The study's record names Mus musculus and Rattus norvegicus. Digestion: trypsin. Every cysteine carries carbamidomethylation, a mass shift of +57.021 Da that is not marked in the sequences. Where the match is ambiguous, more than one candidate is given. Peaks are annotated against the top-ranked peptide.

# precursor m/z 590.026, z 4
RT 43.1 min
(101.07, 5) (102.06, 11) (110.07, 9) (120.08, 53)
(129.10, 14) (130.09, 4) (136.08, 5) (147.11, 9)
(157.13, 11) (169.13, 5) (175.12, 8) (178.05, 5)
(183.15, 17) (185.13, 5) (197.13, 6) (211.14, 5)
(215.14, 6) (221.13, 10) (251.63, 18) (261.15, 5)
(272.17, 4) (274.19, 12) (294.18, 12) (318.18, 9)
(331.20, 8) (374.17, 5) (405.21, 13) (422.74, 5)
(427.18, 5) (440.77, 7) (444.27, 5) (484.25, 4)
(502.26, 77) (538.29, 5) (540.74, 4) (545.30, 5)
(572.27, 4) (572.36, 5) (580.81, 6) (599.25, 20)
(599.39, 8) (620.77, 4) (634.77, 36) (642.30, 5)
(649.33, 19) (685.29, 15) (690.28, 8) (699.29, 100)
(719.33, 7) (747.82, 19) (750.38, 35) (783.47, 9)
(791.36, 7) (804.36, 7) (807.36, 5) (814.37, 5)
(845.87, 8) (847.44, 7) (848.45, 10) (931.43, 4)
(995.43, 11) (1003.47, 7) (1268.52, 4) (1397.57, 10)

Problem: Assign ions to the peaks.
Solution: 147.11 is y(1) +K; 261.15 is y(3) +GG; 318.18 is y(4) +G; 405.21 is y(5) +S; 502.26 is y(6) +P; 251.63 is y(6)²⁺; 649.33 is y(7) +F; 750.38 is y(8) +T; 599.25 is b(11)²⁺; 1268.52 is b(12) +A; 634.77 is b(12)²⁺; 1397.57 is b(13) +E; 699.29 is b(13)²⁺; 747.82 is b(14)²⁺ +P; 804.36 is b(15)²⁺ +I; 129.10 is y(1)-H2O; 130.09 is y(1)-NH3; 484.25 is y(6)-H2O; 690.28 is b(13)-H2O²⁺; 845.87 is b(16)-H2O²⁺; 183.15 is internal PI-CO; 197.13 is internal IT-H2O; 211.14 is internal PI; 215.14 is internal IT; 427.18 is internal EAEP; 102.06 is immonium E; 110.07 is immonium H; 120.08 is immonium F

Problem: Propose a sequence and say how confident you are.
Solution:
1. MADHEGARAEEAEPITFPSGGGK, high

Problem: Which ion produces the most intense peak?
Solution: That's b(13)²⁺ at m/z 699.29, in other words the first 13 residues (MADHEGARAEEAE), charge 2+.

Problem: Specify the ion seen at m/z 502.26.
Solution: mz=502.26; ion=y(6); description=the last 6 residues (PSGGGK), charge 1+